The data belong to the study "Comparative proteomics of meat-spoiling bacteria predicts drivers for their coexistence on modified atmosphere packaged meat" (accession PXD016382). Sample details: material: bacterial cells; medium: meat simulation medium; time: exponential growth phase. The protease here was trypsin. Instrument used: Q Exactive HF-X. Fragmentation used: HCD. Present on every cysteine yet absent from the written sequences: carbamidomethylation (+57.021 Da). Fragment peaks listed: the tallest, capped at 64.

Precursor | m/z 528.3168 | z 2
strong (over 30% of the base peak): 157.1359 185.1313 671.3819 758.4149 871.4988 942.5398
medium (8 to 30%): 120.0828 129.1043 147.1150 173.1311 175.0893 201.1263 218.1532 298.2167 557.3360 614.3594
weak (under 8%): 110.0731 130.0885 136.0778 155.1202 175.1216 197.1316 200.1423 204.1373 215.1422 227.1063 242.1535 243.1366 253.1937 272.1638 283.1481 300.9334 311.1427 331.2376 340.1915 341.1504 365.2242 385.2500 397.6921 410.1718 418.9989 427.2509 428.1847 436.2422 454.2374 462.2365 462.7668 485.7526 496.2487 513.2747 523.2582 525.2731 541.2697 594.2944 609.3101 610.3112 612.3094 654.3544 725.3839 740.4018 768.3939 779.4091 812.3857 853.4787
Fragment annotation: y1 +K = 147.1150, y2 +A = 218.1532, y3 +L = 331.2376, y5 +PE = 557.3360, y6 +G = 614.3594, y7 +G = 671.3819, y8 +S = 758.4149, y9 +L = 871.4988, y10 +A = 942.5398, b2 +IA = 185.1313, b3 +L = 298.2167, b4 +S = 385.2500, y1-H2O = 129.1043, y1-NH3 = 130.0885, y2-H2O = 200.1423, y2-NH3 = 201.1263, y7-NH3 = 654.3544, y8-H2O = 740.4018, y9-H2O++ = 427.2509, y10-H2O++ = 462.7668, a2 = 157.1359, internal-EL-CO = 215.1422, internal-PE = 227.1063, internal-EL = 243.1366, internal-ALS = 272.1638, internal-PEL = 340.1915, internal-GGPE = 341.1504
Proposed peptide: IALSGGPELAK
Confidence in the match: high, 99%
Formula: C47H82N12O15
Calculated mass: 1054.6023 Da
Precursor error: +15.9 ppm
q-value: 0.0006
Order not fixed by the main ion series: P7-E8